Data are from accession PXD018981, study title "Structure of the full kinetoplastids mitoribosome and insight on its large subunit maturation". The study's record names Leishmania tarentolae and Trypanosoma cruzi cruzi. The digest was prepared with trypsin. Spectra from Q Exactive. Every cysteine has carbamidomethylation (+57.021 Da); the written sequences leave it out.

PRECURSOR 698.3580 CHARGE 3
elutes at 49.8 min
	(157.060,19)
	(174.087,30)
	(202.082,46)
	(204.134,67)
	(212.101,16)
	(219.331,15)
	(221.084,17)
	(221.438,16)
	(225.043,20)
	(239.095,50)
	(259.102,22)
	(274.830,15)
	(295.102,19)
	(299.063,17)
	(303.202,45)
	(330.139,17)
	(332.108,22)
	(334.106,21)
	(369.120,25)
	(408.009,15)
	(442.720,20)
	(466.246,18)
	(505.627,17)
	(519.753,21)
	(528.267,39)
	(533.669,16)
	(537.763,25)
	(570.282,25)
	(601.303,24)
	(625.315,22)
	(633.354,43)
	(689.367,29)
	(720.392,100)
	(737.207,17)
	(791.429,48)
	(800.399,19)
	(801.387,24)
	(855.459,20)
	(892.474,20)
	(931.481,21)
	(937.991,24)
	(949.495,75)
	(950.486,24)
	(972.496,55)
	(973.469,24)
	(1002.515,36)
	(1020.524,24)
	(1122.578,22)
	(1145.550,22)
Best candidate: NSGATRVNTATAGTASSGSVVGK (confidence 99%)
Mods: none
Monoisotopic mass: 2092.0509 Da
Precursor mass error: +0.6 ppm
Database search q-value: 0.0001
Measured neutral mass: 2092.052 Da
Stretches of unproven order: N1-S2, T5-N8, T9-A10, S17-V20, G22-K23
Marked peaks: y2+ at 204.134; y3+ at 303.202; y7+ at 633.354; y8+ at 720.392; y9+ at 791.429; y10+ at 892.474; y11+ at 949.495; y12+ at 1020.524; b2+ at 202.082; b3+ at 259.102; b4+ at 330.139; b8+ at 800.399; b10+ at 972.496; b13++ at 601.303; y11-H2O+ at 931.481; y11-H2O++ at 466.246; y12-H2O+ at 1002.515; y21-NH3++ at 937.991; b9-NH3++ at 442.720; b11-H2O++ at 528.267; a2+ at 174.087